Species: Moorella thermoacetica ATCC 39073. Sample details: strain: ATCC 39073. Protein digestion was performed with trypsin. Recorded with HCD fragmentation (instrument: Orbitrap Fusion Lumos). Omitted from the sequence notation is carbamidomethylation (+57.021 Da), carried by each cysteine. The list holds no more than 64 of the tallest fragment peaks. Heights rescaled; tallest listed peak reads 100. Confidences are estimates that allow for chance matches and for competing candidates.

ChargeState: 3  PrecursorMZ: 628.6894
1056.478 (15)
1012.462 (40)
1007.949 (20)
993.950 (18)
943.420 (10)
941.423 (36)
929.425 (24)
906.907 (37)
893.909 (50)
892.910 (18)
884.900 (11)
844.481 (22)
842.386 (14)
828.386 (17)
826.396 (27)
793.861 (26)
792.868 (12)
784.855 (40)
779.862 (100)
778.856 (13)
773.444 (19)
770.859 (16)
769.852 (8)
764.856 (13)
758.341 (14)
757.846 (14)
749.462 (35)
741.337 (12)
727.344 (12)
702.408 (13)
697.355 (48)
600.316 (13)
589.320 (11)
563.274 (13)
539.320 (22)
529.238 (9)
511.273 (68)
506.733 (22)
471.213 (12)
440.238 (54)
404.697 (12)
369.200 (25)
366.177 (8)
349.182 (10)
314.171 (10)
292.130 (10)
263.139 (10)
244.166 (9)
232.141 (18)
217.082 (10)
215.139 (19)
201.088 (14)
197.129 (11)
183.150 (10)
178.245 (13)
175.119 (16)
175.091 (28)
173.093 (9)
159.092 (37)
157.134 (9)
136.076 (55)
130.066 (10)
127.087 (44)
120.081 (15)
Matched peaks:
y5: 589.320
y6 +I: 702.408
y7 +A: 773.444
y8 +A: 844.481
b2 +VP: 197.129
b6: 539.320
b8 +PI: 749.462
y2-NH3^2: 130.066
immonium Y: 136.076
Potential peptides:
* VPVGSVPIYQAAIEAIEK (prob. 90%)
Calculated monoisotopic mass: 1883.0404 Da
Precursor error: +3.2 ppm
Intensity explained: 14%
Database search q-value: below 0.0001
Observed mass: 1883.046 Da
Residues the ladder does not order: V1-P2, V3-V6, P7-I8, Y9-Q10, E14-K18